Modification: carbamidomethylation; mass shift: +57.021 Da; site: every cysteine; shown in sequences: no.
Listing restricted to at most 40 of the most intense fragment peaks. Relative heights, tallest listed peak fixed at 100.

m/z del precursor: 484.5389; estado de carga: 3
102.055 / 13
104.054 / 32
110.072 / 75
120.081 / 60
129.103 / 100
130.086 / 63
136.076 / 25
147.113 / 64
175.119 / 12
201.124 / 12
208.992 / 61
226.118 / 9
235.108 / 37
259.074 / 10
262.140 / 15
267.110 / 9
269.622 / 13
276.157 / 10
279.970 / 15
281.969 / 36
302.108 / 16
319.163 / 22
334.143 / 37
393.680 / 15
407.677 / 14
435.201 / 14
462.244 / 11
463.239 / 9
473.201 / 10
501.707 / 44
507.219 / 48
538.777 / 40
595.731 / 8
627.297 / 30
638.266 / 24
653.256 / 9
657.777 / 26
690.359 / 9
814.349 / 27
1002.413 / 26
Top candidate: HERDEFMGMGDK
Confidence in the match: secure, 99%
Modified residues: none
Theoretical neutral mass: 1450.5969 Da
Cleavages seen: 10 of 11
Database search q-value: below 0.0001
Neutral mass: 1450.595 Da
Order not fixed by the main ion series: R3-D4
Peak assignments: immonium E (102.06) | immonium M (104.05) | immonium H (110.07) | immonium F (120.08) | y1-18 (129.10) | y1-17 (130.09) | y1 (147.11) | y2 (262.14) | b2 (267.11) | b4(2+) (269.62) | y3 (319.16) | b5(2+) (334.14) | b6(2+) (407.68) | b7(2+) (473.20) | b8(2+) (501.71) | y5 (507.22) | b10(2+) (595.73) | y6 (638.27) | b11(2+) (653.26) | y11(2+) (657.78) | b6 (814.35) | b8 (1002.41)

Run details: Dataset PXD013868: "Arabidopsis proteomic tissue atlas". Sample origin: Arabidopsis thaliana. Experimental condition: strain: Columbia-0; genotype: wild type. Protease used: trypsin. Instrument and fragmentation method: Q Exactive HF, HCD.